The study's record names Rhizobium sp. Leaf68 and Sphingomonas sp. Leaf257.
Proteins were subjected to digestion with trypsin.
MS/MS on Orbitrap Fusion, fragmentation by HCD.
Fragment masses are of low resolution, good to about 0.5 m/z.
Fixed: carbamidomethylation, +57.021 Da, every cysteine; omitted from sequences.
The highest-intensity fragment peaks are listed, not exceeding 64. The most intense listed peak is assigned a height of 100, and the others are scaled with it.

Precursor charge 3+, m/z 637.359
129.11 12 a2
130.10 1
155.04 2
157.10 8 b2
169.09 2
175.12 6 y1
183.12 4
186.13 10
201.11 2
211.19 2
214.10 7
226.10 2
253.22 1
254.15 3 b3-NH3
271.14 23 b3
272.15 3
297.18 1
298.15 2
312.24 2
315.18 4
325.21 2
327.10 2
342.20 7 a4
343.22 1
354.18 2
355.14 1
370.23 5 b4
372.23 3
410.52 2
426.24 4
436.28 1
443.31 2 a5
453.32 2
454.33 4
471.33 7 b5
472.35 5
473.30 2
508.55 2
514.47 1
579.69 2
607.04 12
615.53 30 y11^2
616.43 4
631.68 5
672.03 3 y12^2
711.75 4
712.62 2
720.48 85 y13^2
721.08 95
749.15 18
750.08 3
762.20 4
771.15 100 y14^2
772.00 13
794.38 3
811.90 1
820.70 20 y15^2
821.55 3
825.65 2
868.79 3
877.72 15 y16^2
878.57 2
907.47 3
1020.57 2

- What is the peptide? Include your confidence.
  GVNVTPIPGGNRFEAIIR (very high)

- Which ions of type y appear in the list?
  y1, y11, y12, y13, y14, y15 and y16.

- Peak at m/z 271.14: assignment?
  What appears at m/z 271.14 is b3, namely the first 3 residues (GVN), charge 1+.

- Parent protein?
  UDP-N-acetylmuramate--L-alanine ligase (murC, A0ABU5LRW0, Sphingomonas sanguinis), residues 249 to 266.